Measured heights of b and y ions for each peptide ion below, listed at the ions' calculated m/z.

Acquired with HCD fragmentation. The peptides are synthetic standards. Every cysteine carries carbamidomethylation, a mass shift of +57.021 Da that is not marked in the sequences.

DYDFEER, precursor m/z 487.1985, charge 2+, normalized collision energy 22
(695.2995,100) <y5>
(580.2725,29) <y4>
(279.0975,26) <b2>
(394.1245,16) <b3>
(433.2041,13) <y3>
(304.1616,7) <y2>
(429.6851,5) <y6^2+>
(175.1190,4) <y1>

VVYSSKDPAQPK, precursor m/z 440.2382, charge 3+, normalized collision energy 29
(560.7853,100) <y10^2+>
(540.3140,68) <y5>
(244.1656,60) <y2>
(479.2536,41) <y9^2+>
(199.1441,28) <b2>
(610.3195,26) <y11^2+>
(655.3409,23) <y6>
(435.7376,15) <y8^2+>
(870.4680,14) <y8>
(957.5000,13) <y9>
(783.4359,7) <y7>
(392.2216,6) <y7^2+>
(147.1128,5) <y1>
(270.6606,5) <y5^2+>
(443.2613,3) <y4>
(372.2242,2) <y3>

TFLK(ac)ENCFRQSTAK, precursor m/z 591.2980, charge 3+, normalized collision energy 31
(762.3854,100) <y12^2+>
(705.8433,65) <y11^2+>
(620.7906,31) <y10^2+>
(249.1234,20) <b2>
(147.1128,13) <y1>
(556.2693,10) <y9^2+>
(1240.5739,8) <y10>
(835.9196,6) <y13^2+>
(1111.5312,6) <y9>
(218.1499,5) <y2>
(319.1976,2) <y3>
(837.4577,2) <y7>
(997.4884,2) <y8>
(362.2074,1) <b3>
(406.2296,1) <y4>
(499.2478,1) <y8^2+>
(690.3893,1) <y6>

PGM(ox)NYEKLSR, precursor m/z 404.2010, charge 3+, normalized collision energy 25
(557.2715,100) <y9^2+>
(375.2350,50) <y3>
(503.3300,38) <y4>
(262.1510,17) <y2>
(416.1598,12) <b4>
(528.7607,12) <y8^2+>
(632.3726,12) <y5>
(252.1686,8) <y4^2+>
(455.2431,8) <y7^2+>
(579.2231,8) <b5>
(708.2657,8) <b6>
(155.0815,4) <b2>
(175.1190,4) <y1>
(398.2216,4) <y6^2+>
(795.4359,4) <y6>
(909.4789,4) <y7>

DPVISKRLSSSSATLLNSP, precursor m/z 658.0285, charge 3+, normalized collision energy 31
(116.0706,100) <y1>
(203.1026,47) <y2>
(312.1554,47) <b3>
(715.3985,47) <y7>
(771.9279,45) <b15^2+>
(828.4700,24) <b16^2+>
(885.4915,22) <b17^2+>
(213.0870,16) <b2>
(425.2395,13) <b4>
(929.0256,12) <y18^2+>
(664.8621,10) <b13^2+>
(317.1456,5) <y3>
(512.2715,5) <b5>
(629.3435,3) <b12^2+>

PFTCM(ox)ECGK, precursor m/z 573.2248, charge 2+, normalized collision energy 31
(901.3212,100) <y7>
(1048.3896,56) <y8>
(245.1284,46) <b2>
(364.1649,24) <y3>
(800.2736,21) <y6>
(147.1128,16) <y1>
(346.1761,14) <b3>
(640.2429,13) <y5>
(204.1343,12) <y2>
(493.2075,7) <y4>
(400.6404,5) <y6^2+>
(451.1642,5) <y7^2+>
(524.6985,5) <y8^2+>
(506.2068,4) <b4>